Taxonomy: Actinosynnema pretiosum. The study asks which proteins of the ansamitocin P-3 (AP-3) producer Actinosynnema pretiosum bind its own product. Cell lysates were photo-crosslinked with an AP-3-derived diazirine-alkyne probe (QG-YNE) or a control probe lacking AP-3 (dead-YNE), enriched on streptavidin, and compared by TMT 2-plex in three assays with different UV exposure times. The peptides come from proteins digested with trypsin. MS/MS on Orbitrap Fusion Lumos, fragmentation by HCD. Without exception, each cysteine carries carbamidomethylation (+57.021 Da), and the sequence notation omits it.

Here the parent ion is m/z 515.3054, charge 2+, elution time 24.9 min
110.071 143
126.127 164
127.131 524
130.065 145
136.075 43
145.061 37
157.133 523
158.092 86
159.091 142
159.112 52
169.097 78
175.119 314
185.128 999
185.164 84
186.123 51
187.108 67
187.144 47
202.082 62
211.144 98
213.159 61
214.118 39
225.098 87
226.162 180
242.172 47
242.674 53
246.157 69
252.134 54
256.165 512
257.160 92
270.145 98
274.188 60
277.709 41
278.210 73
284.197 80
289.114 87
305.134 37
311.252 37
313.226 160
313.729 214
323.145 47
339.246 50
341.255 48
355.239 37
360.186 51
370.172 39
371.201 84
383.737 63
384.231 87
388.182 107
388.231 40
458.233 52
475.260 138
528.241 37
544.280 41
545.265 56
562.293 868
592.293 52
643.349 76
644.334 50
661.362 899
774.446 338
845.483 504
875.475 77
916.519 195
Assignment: LAALVSSNVR - 99%
Mods: none; Formula: C44H80N14O14; Theoretical neutral mass: 1028.5978 Da; Mass error: -1.5 ppm; Intensity explained: 68%; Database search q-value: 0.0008; Taxon: Actinosynnema pretiosum; Observed mass: 1028.596 Da
Peak annotations: 175.12 is y1 +R | 274.19 is y2 +V | 388.23 is y3 +N | 475.26 is y4 +S | 562.29 is y5 +S | 661.36 is y6 +V | 774.45 is y7 +L | 845.48 is y8 +A | 916.52 is y9 +A | 185.13 is b2 +LA | 256.17 is b3 +A | 158.09 is y1-NH3 | 257.16 is y2-NH3 | 371.20 is y3-NH3 | 458.23 is y4-NH3 | 544.28 is y5-H2O | 545.27 is y5-NH3 | 643.35 is y6-H2O | 644.33 is y6-NH3 | 157.13 is a2 | 159.11 is internal VS-CO | 169.10 is internal VS-H2O | 185.16 is internal LV-CO | 186.12 is internal NV-CO | 187.11 is internal VS | 202.08 is internal SN | 213.16 is internal LV | 214.12 is internal NV | 284.20 is internal ALV | 289.11 is internal SSN | 388.18 is internal VSSN